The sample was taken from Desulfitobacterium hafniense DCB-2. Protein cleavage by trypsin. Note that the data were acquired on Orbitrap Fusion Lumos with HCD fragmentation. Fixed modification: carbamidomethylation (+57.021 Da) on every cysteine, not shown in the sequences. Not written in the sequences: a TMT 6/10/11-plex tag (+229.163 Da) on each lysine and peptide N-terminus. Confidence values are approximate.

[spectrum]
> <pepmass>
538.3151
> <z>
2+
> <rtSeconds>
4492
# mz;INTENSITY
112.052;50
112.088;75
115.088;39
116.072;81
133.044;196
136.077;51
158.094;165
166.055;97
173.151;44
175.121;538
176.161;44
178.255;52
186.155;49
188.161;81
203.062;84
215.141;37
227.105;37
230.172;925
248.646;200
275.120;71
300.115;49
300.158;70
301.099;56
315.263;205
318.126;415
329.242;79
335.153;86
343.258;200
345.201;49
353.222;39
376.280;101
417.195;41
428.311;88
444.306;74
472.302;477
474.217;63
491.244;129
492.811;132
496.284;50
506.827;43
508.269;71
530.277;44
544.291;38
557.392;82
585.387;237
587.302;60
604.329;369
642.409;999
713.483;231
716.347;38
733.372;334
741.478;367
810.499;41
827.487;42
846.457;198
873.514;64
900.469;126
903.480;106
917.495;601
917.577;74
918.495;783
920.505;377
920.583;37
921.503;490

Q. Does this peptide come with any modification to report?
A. None.

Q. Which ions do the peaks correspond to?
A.
ion	m/z
imm(R-NH3)	112.088
imm(C(cam))	133.044
y1-NH3	158.094
y1	175.121
cleaved tag	230.172
ELG internal	300.158
a1	315.263
y2-NH3	318.126
y2	335.153
b1	343.258
y3-NH3	417.195
a2	444.306
b2	472.302
y4-NH3	474.217
y4	491.244
a3	557.392
b3	585.387
y5-NH3	587.302
y5	604.329
b4	642.409
a5	713.483
y6-NH3	716.347
y6	733.372
b5	741.478

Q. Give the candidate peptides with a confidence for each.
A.
- IELGVCR	firm

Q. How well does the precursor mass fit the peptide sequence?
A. Calculation gives m/z 538.3102, hence an error of +9.1 ppm.

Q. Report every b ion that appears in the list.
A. b1, b2, b3, b4 and b5.